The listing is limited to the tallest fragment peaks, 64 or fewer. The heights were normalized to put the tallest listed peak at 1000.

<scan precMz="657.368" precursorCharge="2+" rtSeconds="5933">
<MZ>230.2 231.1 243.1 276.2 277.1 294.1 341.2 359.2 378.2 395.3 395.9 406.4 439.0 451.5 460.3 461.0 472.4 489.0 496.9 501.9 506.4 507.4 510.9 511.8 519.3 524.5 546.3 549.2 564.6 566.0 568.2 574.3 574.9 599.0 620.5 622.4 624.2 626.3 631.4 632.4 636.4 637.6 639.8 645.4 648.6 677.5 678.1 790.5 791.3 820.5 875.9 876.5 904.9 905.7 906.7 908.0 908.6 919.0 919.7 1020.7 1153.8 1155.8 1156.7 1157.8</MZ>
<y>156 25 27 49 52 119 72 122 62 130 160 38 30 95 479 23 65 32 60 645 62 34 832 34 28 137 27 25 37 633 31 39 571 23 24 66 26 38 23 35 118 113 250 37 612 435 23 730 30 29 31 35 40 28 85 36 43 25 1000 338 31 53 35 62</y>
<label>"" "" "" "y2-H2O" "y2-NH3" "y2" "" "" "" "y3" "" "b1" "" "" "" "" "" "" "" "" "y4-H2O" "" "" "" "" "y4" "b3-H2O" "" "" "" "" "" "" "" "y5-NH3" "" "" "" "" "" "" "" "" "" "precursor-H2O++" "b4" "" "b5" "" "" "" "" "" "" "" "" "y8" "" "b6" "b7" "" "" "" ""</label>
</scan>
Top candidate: (+304.21)-TTGIIETQF (prob. 0.99)
Mods: a TMTpro tag on the N-terminus | Share of listed intensity explained: 40% | Cleavages seen: 5 of 8 | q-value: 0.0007 | Neutral mass: 1312.721 Da | Termini: one end was not made by the enzyme

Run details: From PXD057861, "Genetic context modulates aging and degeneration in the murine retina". The sample comes from Mus musculus. The sample: material: retina; mixed conditions: nine mouse strains at 4, 12 and 18 months, both sexes, plus pooled carrier channel. Proteins were subjected to digestion with trypsin. The measurements used Orbitrap Eclipse as the mass spectrometer and CID for fragmentation. Expect fragment mass errors of up to 0.5 m/z.